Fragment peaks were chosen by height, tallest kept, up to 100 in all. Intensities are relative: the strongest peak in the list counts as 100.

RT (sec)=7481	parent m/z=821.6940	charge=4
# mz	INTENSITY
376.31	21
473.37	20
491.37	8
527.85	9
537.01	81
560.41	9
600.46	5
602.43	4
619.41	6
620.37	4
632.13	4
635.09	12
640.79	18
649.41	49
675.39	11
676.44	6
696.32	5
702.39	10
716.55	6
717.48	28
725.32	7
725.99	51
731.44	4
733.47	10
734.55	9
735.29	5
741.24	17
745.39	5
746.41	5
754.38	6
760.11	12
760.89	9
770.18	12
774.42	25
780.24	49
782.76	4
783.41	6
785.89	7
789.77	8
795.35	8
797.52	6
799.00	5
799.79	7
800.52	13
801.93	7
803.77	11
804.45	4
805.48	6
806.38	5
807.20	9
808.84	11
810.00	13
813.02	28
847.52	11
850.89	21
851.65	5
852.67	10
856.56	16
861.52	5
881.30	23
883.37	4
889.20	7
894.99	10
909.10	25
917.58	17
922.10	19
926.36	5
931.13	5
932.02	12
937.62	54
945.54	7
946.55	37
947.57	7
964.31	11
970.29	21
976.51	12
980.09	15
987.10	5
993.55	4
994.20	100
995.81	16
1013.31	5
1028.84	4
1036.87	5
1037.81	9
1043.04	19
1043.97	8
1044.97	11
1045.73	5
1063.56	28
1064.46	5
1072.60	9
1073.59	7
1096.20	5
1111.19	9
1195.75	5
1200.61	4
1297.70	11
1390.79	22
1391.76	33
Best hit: [+229.1629]-SLTADNDFK[+229.1629]PVGIGLPHSENNQDK[+229.1629] 0.99
Modifications: a TMT 6/10/11-plex tag on the N-terminus, a TMT 6/10/11-plex tag on K9 and a TMT 6/10/11-plex tag on K24 | Molecular formula: C135[13C]12H234N35[15N]3O46 | Monoisotopic mass: 3282.7453 Da | Precursor mass error: +0.5 ppm | Cleavages seen: 16 of 23 | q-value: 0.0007 | Protein: YLP motif-containing protein 1 (YLPM1, P49750) | Position in protein: 975-998 | Taxon: Homo sapiens | Observed mass: 3282.747 Da | Stretches of unproven order: S1-A4, N6-D7, P10-G12, I13-G14
Fragment ions: 994.20 is b15 2+ | 937.62 is b14 2+ | 725.99 is b9 2+ | 649.41 is y9 2+ | 780.24 is y17 3+ | 946.55 is b7 | 717.48 is b5 | 1063.56 is y7 | 774.42 is b10 2+ or y17-H2O 3+ | 376.31 is y1 | 473.37 is y2-H2O | 1043.04 is b16 2+ | 741.24 is b17 3+ | 917.58 is y15 2+ | 932.02 is b22 3+ | 976.51 is y6 | 847.52 is y5 | 1297.70 is y9 | 852.67 is b12 2+ | 894.99 is y20 3+ | 733.47 is y4 | 527.85 is y12 3+ | 1111.19 is b17 2+ | 491.37 is y2 | 947.57 is b7 13C | 619.41 is y3 | 1064.46 is y7 13C | 1096.20 is y16 2+ | 1200.61 is y8

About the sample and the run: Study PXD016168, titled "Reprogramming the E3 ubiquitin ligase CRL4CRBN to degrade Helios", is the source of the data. The sample derives from Homo sapiens. Sample conditions: run type: fraction series; strain: Jurkat; material: cells; health: T-cell acute lymphoblastic leukemia cell line; time: 4 hours; tmt channels: vehicle (DMSO) x3, ALV1 1 µM, ALV2 1 µM; fraction: 13. Digestion was done with trypsin. Precursors were fragmented using CID; instrument: Orbitrap Fusion Lumos. Low-resolution MS/MS; allow 0.5 m/z on fragment masses.